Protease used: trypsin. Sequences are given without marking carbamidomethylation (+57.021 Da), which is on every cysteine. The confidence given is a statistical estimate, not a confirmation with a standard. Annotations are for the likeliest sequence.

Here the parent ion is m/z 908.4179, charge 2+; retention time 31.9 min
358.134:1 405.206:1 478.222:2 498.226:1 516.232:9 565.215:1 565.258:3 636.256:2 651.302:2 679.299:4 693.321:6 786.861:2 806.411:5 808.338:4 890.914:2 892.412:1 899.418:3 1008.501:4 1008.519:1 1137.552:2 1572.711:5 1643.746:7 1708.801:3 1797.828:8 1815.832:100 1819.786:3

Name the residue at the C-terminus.
Lysine, K.

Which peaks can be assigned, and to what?
478.222 y4 | 498.226 b6-H2O | 516.232 b6 | 565.258 y5 | 651.302 a7 | 679.299 b7 | 693.321 y6 | 786.861 y14(2+) | 806.411 y7 | 808.338 b8 | 899.418 p-H2O(2+) | 1008.501 y9 | 1137.552 y10 | 1572.711 y14 | 1643.746 y15 | 1815.832 p

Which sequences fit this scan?
TAASGQYETTLQSEMAK
Certainty: 99%